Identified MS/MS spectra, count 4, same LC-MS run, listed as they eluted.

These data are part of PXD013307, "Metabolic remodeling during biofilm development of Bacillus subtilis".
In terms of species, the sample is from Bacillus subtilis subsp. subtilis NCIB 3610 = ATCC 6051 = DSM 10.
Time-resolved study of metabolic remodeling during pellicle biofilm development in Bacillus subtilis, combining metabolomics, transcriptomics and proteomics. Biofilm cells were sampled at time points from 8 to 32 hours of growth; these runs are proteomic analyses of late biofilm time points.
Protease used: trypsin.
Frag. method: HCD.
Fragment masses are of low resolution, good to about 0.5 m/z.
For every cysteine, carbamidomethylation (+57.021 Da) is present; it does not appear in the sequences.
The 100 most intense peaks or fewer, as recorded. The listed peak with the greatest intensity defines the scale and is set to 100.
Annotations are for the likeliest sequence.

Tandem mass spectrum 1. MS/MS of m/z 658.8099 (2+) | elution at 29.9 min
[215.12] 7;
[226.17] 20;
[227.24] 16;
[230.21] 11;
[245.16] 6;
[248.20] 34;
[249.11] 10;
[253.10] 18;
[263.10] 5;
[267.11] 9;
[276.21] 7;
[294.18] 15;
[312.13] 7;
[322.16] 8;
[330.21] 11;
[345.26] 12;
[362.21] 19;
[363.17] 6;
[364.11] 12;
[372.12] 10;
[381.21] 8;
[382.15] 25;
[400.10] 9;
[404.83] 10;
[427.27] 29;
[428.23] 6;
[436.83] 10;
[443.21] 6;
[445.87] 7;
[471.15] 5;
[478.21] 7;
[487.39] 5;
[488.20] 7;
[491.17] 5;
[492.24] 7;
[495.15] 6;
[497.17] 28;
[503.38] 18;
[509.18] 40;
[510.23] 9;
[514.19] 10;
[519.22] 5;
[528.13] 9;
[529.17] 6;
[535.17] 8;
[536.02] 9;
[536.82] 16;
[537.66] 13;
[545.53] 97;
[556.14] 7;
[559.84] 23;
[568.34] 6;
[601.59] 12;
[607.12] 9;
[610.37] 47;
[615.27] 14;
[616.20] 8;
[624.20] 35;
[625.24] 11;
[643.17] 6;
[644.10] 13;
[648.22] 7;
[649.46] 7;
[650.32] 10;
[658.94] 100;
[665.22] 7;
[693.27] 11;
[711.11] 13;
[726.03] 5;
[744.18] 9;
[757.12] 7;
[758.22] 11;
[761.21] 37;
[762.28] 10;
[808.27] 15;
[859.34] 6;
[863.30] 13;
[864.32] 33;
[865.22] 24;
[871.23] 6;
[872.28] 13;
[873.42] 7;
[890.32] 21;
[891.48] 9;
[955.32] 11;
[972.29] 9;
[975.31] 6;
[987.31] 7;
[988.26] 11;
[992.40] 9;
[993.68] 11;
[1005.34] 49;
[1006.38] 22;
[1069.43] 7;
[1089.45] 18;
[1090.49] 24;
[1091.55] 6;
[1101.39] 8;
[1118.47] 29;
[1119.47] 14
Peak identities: 248.20 (y2 +TK); 362.21 (y3 +N); 509.18 (y4 +F); 624.20 (y5 +D); 761.21 (y6 +H); 381.21 (y6 2+); 890.32 (y7 +E); 1005.34 (y8 +D); 503.38 (y8 2+); 1118.47 (y9 +I); 559.84 (y9 2+); 610.37 (y10 2+ +T); 312.13 (b3 +PTI); 427.27 (b4 +D); 556.14 (b5 +E); 693.27 (b6 +H); 808.27 (b7 +D); 955.32 (b8 +F); 1069.43 (b9 +N); 491.17 (y4-H2O); 492.24 (y4-NH3); 872.28 (y7-H2O); 987.31 (y8-H2O); 1101.39 (y9-NH3); 294.18 (b3-H2O); 665.22 (a6); 363.17 (y3 iso1); 428.23 (b4 iso1); 510.23 (y4 iso1); 625.24 (y5 iso1); 762.28 (y6 iso1); 873.42 (y7-H2O iso1); 891.48 (y7 iso1); 1006.38 (y8 iso1); 1119.47 (y9 iso1)
Top hit: PTIDEHDFNTK
Reliability: 99%

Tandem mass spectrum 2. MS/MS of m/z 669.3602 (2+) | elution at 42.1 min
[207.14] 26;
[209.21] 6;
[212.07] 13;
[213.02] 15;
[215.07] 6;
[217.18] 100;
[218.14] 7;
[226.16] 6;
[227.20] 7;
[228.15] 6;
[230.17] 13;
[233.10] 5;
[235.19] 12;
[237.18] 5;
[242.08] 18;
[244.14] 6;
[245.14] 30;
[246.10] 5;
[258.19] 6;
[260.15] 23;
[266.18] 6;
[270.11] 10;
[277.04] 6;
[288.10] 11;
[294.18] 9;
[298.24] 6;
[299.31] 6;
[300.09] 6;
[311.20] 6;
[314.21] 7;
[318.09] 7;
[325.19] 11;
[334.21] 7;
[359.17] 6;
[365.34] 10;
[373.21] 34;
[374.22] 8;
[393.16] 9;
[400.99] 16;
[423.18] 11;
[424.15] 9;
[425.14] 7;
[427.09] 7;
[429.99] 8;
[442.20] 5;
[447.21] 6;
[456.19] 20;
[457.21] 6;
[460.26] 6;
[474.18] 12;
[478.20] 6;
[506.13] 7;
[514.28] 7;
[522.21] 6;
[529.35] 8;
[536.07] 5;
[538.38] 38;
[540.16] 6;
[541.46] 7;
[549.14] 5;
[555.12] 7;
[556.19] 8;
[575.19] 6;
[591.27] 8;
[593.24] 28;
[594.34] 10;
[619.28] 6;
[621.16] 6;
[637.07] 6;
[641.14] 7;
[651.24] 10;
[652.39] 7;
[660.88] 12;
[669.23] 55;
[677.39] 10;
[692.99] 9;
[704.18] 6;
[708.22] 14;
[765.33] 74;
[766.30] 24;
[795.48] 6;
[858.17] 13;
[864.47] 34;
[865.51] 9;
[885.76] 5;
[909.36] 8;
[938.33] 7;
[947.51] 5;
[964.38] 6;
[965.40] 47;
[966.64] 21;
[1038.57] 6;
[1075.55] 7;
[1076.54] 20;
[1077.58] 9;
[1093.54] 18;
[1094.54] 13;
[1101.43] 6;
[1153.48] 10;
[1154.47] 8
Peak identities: 260.15 (y2 +LK); 373.21 (y3 +L); 593.24 (y5 +GY); 708.22 (y6 +N(+0.98)); 765.33 (y7 +G); 864.47 (y8 +V); 1093.54 (y10 +QT); 245.14 (b2 +ML); 474.18 (b4 +QT); 242.08 (y2-H2O); 1075.55 (y10-H2O); 1076.54 (y10-NH3); 538.38 (y10-H2O 2+); 456.19 (b4-H2O); 556.19 (b5-NH3); 217.18 (a2); 965.40 (y9 or b9); 374.22 (y3 iso1); 594.34 (y5 iso1); 766.30 (y7 iso1); 865.51 (y8 iso1); 1077.58 (y10-NH3 iso1); 1094.54 (y10 iso1)
Top hit: MLQTVGN(+0.98)GYLLK
Reliability: 85%

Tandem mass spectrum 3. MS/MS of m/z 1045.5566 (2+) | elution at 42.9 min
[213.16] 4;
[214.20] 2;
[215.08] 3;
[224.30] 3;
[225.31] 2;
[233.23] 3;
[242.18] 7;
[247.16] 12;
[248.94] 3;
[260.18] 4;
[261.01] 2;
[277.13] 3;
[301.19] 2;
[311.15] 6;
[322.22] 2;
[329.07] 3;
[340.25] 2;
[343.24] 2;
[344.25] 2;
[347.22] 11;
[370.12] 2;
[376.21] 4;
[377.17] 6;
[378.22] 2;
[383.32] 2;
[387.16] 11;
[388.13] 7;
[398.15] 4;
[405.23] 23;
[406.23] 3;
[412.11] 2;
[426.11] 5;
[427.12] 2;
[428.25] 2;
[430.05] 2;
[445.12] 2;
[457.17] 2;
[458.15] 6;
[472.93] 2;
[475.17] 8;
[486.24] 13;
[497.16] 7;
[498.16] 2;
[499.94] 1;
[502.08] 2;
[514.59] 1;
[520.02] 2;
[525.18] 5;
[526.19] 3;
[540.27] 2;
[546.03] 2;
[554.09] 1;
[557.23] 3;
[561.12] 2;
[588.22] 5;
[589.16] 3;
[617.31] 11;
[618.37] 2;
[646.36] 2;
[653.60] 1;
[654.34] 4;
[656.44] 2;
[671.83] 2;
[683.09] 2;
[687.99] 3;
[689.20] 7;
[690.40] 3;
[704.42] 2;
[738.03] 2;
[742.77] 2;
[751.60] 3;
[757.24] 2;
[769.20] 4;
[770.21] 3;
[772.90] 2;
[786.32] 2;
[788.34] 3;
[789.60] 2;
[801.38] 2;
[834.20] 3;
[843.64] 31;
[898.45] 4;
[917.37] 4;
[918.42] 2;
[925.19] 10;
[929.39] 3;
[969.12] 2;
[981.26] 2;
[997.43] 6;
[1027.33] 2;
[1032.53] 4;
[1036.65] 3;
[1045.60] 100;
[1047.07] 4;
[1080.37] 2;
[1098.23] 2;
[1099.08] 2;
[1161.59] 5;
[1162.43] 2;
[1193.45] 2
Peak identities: 260.18 (y2 +IK); 347.22 (y3 +S); 475.17 (y4 +Q); 588.22 (y5 +L); 788.34 (y7 +VT); 917.37 (y8 +E); 1032.53 (y9 +D); 1161.59 (y10 +E); 843.64 (y16 2+); 925.19 (y17 2+ +Y); 242.18 (b2 +KL); 405.23 (b3 +Y); 617.31 (b5 +PN(+0.98)); 929.39 (b9); 457.17 (y4-H2O); 387.16 (b3-H2O); 656.44 (b6-H2O); 377.17 (a3); 646.36 (a6); 1036.65 (parent-H2O 2+); 406.23 (b3 iso1); 618.37 (b5 iso1); 918.42 (y8 iso1); 1162.43 (y10 iso1)
Top hit: KLYPN(+0.98)GGVVEDEVTLQSIK
Reliability: 98%

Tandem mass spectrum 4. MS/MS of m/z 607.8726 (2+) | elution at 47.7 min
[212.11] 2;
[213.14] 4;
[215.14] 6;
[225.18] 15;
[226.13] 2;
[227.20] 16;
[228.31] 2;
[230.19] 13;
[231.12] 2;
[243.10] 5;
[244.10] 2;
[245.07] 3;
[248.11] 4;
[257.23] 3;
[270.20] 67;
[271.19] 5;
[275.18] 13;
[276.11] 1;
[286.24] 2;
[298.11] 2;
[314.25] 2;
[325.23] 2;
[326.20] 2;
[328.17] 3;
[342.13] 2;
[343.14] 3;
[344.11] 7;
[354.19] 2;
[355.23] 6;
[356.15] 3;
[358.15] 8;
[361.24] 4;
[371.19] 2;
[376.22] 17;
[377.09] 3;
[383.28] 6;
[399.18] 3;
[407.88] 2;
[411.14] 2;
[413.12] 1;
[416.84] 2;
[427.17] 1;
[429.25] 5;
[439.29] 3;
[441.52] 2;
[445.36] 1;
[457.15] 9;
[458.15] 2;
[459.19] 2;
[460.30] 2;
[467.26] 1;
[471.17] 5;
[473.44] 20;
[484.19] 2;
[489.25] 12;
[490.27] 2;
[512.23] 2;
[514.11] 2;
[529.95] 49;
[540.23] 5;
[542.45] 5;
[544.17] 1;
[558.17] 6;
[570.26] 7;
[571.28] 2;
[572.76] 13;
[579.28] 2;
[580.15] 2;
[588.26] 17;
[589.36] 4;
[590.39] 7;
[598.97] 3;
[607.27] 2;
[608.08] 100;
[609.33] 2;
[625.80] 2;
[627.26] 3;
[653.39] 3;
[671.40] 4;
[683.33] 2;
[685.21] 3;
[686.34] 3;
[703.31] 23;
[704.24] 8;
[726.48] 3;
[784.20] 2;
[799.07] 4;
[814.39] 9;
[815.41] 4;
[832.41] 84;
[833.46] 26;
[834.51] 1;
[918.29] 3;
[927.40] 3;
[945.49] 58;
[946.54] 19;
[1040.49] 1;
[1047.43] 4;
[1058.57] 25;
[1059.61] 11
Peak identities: 275.18 (y2 +KK); 376.22 (y3 +T); 489.25 (y4 +L); 588.26 (y5 +V); 703.31 (y6 +D); 832.41 (y7 +E); 945.49 (y8 +I); 473.44 (y8 2+); 1058.57 (y9 +L); 529.95 (y9 2+); 270.20 (b3 +GVL); 383.28 (b4 +I); 512.23 (b5 +E); 627.26 (b6 +D); 726.48 (b7 +V); 358.15 (y3-H2O); 686.34 (y6-NH3); 814.39 (y7-H2O); 355.23 (a4); 377.09 (y3 iso1); 490.27 (y4 iso1); 589.36 (y5 iso1); 704.24 (y6 iso1); 833.46 (y7 iso1); 946.54 (y8 iso1); 1059.61 (y9 iso1)
Top hit: GVLIEDVLTKK
Reliability: 99%